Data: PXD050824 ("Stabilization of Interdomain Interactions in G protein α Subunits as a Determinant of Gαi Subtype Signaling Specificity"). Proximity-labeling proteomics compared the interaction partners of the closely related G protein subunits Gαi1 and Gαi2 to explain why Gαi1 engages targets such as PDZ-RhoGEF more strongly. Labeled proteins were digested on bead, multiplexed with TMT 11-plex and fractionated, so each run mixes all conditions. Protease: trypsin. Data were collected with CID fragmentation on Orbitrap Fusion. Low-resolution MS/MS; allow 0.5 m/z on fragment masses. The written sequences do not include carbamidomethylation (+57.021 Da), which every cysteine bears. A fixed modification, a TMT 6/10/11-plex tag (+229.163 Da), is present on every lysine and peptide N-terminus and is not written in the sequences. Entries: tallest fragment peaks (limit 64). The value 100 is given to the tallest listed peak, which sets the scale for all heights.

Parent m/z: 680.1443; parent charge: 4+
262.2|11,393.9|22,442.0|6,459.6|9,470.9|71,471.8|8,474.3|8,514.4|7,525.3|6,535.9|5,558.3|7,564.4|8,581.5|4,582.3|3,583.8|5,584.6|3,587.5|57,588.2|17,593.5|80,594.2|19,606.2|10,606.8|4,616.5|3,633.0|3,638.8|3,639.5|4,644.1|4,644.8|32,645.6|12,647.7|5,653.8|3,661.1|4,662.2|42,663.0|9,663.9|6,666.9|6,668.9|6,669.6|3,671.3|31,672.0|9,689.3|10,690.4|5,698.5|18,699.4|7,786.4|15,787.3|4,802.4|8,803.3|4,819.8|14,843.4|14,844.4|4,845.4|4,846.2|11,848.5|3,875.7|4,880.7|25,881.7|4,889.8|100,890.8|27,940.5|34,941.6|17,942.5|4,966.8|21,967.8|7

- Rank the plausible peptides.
    KKPAPLPPSSSPGPPSQDSR 99%

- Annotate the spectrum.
  - y2, 262.2
- y6, 689.3
- y7, 786.4
- y7 2+, 393.9
- y8, 843.4
- y9, 940.5
- y9 2+, 470.9
- y10 2+, 514.4
- y14 2+, 698.5
- b1, 587.5
- b6 2+, 662.2
- b10 2+, 846.2
- b10 3+, 564.4
- b11 2+, 889.8
- b11 3+, 593.5
- b13 2+, 966.8
- b13 3+, 644.8
- b18 3+, 819.8
- b11-H2O 2+, 880.7
- y6-H2O or b14-H2O 3+, 671.3
- y6 M+1, 690.4
- y7 M+1, 787.3
- y8 M+1, 844.4
- y9 M+1, 941.6

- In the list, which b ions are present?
  b1, b6, b10, b11, b13 and b18.

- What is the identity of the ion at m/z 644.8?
  It is b13 3+ at m/z 644.8: the first 13 residues (KKPAPLPPSSSPG), charge 3+.

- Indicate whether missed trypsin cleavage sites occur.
  Total missed: 1 (after K1).

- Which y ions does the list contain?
  y2, y6, y7, y8, y9, y10 and y14.